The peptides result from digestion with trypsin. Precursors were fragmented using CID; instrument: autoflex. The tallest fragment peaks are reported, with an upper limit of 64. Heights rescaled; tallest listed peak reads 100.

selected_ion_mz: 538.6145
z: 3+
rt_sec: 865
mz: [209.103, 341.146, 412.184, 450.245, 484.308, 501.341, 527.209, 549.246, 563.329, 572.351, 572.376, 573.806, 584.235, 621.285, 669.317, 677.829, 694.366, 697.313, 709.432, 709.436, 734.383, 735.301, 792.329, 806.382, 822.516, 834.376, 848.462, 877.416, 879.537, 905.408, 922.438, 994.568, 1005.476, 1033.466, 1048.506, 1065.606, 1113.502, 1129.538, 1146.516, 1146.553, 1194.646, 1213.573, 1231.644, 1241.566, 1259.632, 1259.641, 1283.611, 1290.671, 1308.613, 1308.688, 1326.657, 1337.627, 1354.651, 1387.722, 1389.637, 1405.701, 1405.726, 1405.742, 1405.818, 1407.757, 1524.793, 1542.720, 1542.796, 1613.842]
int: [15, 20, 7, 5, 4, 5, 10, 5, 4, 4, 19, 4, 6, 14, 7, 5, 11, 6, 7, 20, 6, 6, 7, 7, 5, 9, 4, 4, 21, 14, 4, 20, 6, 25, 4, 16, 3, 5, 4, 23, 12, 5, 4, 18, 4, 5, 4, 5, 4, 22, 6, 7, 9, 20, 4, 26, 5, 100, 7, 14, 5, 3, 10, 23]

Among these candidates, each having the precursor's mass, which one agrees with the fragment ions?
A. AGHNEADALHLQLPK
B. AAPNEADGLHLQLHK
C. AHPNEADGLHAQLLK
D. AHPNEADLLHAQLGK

C, i.e. AHPNEADGLHAQLLK. Looking at matched b and y ions, we get 3 for A, 2 for B, 21 for C and 11 for D.

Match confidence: 0.99
Fragment annotation:
501.341,y4
572.376,y5
709.436,y6
822.516,y7
879.537,y8
994.568,y9
1065.606,y10
1194.646,y11
1308.688,y12
1405.742,y13
1542.796,y14
209.103,b2
549.246,b5
735.301,b7
792.329,b8
905.408,b9
1113.502,b11
1241.566,b12
621.285,b12^2
1354.651,b13
677.829,b13^2
484.308,y4-17
1290.671,y12-18
1387.722,y13-18
694.366,y13-18^2
1524.793,y14-18
1337.627,b13-17
669.317,b13-17^2
877.416,a9
1213.573,a12
1326.657,a13
1613.842,precursor
341.146,internal PNE
412.184,internal PNEA
450.245,internal LHAQ
527.209,internal PNEAD
584.235,internal PNEADG